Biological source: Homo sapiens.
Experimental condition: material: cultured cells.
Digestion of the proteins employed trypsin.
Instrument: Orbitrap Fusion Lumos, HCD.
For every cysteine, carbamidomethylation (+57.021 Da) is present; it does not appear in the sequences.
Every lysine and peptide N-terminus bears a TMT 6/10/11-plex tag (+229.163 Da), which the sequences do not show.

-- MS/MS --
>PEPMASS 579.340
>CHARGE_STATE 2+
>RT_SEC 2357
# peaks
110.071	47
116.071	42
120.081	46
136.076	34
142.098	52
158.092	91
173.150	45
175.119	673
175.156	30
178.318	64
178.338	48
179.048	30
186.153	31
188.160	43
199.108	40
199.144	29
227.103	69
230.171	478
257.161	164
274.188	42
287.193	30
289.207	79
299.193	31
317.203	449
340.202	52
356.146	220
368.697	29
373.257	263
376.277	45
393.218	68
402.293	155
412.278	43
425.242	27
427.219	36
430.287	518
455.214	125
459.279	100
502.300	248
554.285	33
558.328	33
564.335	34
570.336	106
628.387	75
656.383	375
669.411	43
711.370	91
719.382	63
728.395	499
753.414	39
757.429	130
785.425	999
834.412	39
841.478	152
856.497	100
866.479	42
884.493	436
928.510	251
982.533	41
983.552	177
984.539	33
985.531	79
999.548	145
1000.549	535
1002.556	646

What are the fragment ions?
175.119 -> y1+ +R, 274.188 -> y2+ +V, 373.257 -> y3+ +V, 502.300 -> y4+ +E, 728.395 -> y6+ +PE, 841.478 -> y7+ +L, 317.203 -> b1+ +S, 430.287 -> b2+ +L, 656.383 -> b4+ +PE, 785.425 -> b5+ +E, 884.493 -> b6+ +V, 158.092 -> y1-NH3+, 257.161 -> y2-NH3+, 711.370 -> y6-NH3+, 412.278 -> b2-H2O+, 866.479 -> b6-H2O+, 289.207 -> a1+, 402.293 -> a2+, 628.387 -> a4+, 757.429 -> a5+, 856.497 -> a6+, 570.336 -> parent-H2O++, 199.108 -> internal-PE-CO, 199.144 -> internal-VV, 227.103 -> internal-PE, 356.146 -> internal-PEE, 455.214 -> internal-PEEV, 554.285 -> internal-PEEVV, 230.171 -> tag ion

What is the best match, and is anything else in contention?
- SLPEEVVR (very strong)

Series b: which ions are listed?
b1, b2, b4, b5 and b6.